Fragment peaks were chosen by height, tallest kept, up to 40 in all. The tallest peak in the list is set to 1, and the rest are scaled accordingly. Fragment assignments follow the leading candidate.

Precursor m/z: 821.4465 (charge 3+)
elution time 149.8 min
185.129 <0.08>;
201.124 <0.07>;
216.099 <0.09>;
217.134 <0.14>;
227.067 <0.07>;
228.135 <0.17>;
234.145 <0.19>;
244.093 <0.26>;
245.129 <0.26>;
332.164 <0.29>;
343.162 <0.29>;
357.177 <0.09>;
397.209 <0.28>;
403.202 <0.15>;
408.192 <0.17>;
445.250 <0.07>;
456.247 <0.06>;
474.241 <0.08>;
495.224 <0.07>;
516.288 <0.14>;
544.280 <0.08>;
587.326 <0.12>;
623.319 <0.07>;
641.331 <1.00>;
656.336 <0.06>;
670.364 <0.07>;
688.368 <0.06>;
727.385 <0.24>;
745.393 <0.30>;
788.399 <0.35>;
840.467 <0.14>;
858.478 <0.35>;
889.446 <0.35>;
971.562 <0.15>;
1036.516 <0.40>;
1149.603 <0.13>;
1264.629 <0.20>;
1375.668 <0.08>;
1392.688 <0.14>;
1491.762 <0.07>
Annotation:
234.145 y2
397.209 y3
544.280 y4
641.331 y5
788.399 y6
889.446 y7
1036.516 y8
1149.603 y9
1264.629 y10
1392.688 y11
1491.762 y12
185.129 b2
332.164 b3
445.250 b4
516.288 b5
587.326 b6
688.368 b7
745.393 b8
858.478 b9
971.562 b10
623.319 y5-H2O
1375.668 y11-NH3
670.364 b7-H2O
727.385 b8-H2O
840.467 b9-H2O
216.099 int QD-CO
217.134 int FP-CO
228.135 int VQ
244.093 int QD
245.129 int FP
343.162 int VQD
357.177 int QDL
403.202 int AM[Oxidation]LA
408.192 int PFY
456.247 int IVQD
495.224 int PFYS
Best hit: IAM[Oxidation]LAATGLIVQDLFTFPFYSK, 0.99
Mods: oxidation on M3
Molecular formula: C118H180N24O31S
Theoretical neutral mass: 2461.2967 Da
Intensity explained: 96%
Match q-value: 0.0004
Neutral mass: 2461.318 Da
Order not shown by the fragments: I1-A2, S21-K22

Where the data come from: enzyme=trypsin. Instrument | Q Exactive.